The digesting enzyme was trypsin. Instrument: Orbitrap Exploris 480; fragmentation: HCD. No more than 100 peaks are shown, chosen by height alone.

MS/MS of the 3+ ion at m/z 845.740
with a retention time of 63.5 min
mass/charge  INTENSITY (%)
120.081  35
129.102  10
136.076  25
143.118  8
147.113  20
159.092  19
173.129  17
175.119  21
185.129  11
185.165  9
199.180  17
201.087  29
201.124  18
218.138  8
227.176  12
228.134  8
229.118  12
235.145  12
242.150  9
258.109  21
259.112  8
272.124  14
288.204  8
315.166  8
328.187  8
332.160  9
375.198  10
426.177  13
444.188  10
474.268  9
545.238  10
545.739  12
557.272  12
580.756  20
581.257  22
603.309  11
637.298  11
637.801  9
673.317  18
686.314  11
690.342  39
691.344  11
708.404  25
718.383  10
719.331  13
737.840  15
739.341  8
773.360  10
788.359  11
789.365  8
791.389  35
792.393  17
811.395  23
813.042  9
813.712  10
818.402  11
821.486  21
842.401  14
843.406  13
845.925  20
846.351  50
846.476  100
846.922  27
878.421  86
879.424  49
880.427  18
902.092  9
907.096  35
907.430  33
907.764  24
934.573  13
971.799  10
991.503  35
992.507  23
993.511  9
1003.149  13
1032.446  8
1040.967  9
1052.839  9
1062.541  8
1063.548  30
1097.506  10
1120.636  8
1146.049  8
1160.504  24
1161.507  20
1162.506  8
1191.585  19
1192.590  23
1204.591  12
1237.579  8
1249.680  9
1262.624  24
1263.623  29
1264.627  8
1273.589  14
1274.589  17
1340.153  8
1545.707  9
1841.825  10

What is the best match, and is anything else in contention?
EQWLEAM[Oxidation]QGAIAEALSTSEVAER (firm)

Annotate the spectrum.
159.092 [imm W]; 175.119 [y1]; 242.150 [int GAI]; 258.109 [b2]; 259.112 [b2 13C]; 272.124 [int AEA]; 375.198 [y3]; 426.177 [b3-H2O]; 444.188 [b3]; 474.268 [y4]; 557.272 [b4]; 603.309 [y5]; 673.317 [y6-NH3]; 686.314 [b5]; 690.342 [y6]; 691.344 [y6 13C]; 739.341 [b6-H2O]; 791.389 [y7]; 792.393 [y7 13C]; 878.421 [y8]; 879.424 [y8 13C]; 880.427 [y8 13C2]; 991.503 [y9]; 992.507 [y9 13C]; 993.511 [y9 13C2]; 1032.446 [b8]; 1062.541 [y10]; 1160.504 [b10]; 1161.507 [b10 13C]; 1162.506 [b10 13C2]; 1191.585 [y11]; 1192.590 [y11 13C]; 1262.624 [y12]; 1263.623 [y12 13C]; 1264.627 [y12 13C2]; 1273.589 [b11]; 1274.589 [b11 13C]